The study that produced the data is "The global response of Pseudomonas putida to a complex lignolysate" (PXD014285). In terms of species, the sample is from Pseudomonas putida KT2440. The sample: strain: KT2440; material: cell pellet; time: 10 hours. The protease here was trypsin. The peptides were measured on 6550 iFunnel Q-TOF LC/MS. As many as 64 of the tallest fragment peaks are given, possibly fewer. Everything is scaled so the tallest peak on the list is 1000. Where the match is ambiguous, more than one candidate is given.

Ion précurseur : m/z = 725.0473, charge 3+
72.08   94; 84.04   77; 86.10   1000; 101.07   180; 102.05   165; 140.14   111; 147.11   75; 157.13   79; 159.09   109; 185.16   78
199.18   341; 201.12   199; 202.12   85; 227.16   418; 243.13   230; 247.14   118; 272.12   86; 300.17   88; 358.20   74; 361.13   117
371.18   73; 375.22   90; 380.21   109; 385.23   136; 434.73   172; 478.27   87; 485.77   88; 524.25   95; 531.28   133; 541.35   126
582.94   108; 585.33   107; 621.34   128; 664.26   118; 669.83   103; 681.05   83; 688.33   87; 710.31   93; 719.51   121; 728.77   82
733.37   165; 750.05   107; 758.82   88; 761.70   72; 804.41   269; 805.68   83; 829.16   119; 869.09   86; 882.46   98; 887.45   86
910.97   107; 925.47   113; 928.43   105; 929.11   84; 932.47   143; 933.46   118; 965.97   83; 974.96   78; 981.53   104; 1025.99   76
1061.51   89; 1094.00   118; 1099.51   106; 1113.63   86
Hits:
1. ILGMGDVLSLIEQAEQTIDK | 0.45
2. ILGMGDVLSLIEQAEQTLDK | 0.45
The sequence fits with Ile and with Leu.
Peak identities under the best match:
m/z 86.10: imm(L/I)
m/z 199.18: a2
m/z 804.41: y7
m/z 101.07: imm(Q)
m/z 733.37: y6
m/z 102.05: imm(E)
m/z 932.47: y8
m/z 981.53: b10-H2O
m/z 72.08: imm(V)
m/z 375.22: y3
m/z 1061.51: y9
m/z 272.12: internal GDV
m/z 84.04: imm(E-H2O)
m/z 147.11: y1